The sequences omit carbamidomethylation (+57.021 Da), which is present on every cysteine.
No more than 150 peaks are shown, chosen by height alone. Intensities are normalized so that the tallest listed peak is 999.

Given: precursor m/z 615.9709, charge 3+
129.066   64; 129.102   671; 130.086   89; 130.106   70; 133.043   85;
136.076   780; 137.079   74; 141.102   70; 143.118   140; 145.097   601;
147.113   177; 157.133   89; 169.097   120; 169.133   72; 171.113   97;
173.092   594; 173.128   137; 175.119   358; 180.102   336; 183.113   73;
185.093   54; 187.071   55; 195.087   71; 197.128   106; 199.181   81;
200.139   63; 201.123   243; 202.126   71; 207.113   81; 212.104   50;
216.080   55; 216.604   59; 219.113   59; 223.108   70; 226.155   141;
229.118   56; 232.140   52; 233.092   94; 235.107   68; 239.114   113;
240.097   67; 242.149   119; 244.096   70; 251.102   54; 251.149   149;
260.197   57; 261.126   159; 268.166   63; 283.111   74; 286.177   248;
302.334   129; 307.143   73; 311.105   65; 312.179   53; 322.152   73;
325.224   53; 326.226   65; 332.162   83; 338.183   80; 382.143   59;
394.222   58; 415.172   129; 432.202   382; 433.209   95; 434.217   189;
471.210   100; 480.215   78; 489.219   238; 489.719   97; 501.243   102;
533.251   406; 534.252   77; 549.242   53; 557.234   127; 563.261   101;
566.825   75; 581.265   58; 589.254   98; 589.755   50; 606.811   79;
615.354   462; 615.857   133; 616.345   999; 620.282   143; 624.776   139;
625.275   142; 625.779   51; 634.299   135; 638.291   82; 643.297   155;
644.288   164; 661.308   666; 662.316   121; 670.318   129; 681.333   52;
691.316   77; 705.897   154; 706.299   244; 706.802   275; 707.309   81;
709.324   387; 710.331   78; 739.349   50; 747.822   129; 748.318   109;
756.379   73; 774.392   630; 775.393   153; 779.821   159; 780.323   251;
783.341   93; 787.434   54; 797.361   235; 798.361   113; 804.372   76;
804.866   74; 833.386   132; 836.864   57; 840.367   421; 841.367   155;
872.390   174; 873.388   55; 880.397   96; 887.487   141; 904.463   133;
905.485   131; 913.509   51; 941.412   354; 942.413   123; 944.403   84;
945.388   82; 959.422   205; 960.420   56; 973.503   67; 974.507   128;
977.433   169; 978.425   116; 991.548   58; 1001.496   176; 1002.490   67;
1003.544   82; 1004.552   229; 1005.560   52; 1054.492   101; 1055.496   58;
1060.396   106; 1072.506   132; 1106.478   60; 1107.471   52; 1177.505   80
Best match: LHSNEGAYSILQTPCR 99%
Molecular formula: C78H124N24O26S
Theoretical neutral mass: 1844.8839 Da
Precursor error: +3.8 ppm
Explained intensity: 34%
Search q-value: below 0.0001
Peak assignments: y1 (175.119), y3 (432.202), y3++ (216.604), y4 (533.251), y5 (661.308), y6 (774.392), y8 (974.507), b2 (251.149), b3 (338.183), b5 (581.265), b6 (638.291), b7 (709.324), b8 (872.390), b9 (959.422), b9++ (480.215), b10 (1072.506), b14++ (756.379), y3-NH3 (415.172), y5-H2O (643.297), y5-NH3 (644.288), y5-H2O++ (322.152), b4-H2O (434.217), b5-H2O (563.261), b6-H2O (620.282), b7-H2O (691.316), b9-H2O (941.412), b9-H2O++ (471.210), b10-H2O (1054.492), a7 (681.333), immonium C(cam) (133.043), immonium Y (136.076), immonium Y M+1 (137.079), y3 M+1 (433.209), y4 M+1 (534.252), y5 M+1 (662.316), b7 M+1 (710.331), y6 M+1 (775.393), b8 M+1 (873.388), b9-H2O M+1 (942.413), b9 M+1 (960.420), b10-H2O M+1 (1055.496)

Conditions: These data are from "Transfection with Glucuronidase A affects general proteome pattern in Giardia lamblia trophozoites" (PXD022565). Species of origin: Giardia duodenalis assemblage B. The sample: strain: WBC6; material: trophozoites; genotype: wild type (untransfected); medium: modified TYI-S-33. Digestion of the proteins employed trypsin. Fragmentation: HCD; instrument: Q Exactive HF.